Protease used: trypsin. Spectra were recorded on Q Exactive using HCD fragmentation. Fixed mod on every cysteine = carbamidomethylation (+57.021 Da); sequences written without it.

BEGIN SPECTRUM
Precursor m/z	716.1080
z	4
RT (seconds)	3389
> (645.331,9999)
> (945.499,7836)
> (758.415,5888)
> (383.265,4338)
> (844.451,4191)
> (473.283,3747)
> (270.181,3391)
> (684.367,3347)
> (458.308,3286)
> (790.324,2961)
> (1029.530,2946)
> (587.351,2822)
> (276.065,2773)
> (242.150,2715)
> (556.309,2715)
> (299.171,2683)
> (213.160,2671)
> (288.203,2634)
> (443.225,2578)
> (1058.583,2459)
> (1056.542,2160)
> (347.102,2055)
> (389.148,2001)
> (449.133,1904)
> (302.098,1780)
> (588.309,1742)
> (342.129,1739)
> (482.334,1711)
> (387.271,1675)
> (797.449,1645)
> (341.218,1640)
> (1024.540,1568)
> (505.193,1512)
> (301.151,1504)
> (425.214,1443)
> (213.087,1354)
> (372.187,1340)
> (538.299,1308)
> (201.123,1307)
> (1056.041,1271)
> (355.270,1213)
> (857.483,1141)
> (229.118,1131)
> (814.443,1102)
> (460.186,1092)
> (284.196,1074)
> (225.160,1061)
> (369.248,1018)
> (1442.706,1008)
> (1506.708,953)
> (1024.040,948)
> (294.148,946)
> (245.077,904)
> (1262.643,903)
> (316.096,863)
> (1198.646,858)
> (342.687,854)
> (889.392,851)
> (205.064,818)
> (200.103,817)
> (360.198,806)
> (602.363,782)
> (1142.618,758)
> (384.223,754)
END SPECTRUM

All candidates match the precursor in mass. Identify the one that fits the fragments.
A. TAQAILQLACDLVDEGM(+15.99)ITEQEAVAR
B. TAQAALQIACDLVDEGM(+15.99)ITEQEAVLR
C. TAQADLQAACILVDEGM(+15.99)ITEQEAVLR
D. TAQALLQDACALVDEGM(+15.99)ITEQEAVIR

TAQAALQIACDLVDEGM(+15.99)ITEQEAVLR, listed as B.

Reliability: 0.99
Assigned peaks: 288.203 -> y2; 387.271 -> y3; 458.308 -> y4; 587.351 -> y5; 844.451 -> y7; 945.499 -> y8; 1058.583 -> y9; 1262.643 -> y11; 1506.708 -> y13; 301.151 -> b3; 372.187 -> b4; 443.225 -> b5; 556.309 -> b6; 684.367 -> b7; 797.449 -> b8; 1198.646 -> y11-CH4SO; 1442.706 -> y13-CH4SO; 425.214 -> b5-H2O; 538.299 -> b6-H2O; 284.196 -> int(AVL); 302.098 -> int(DEG); 347.102 -> int(ACD); 384.223 -> int(QAAL); 389.148 -> int(CDL); 449.133 -> int(DEGM(+15.99)); 460.186 -> int(IACD)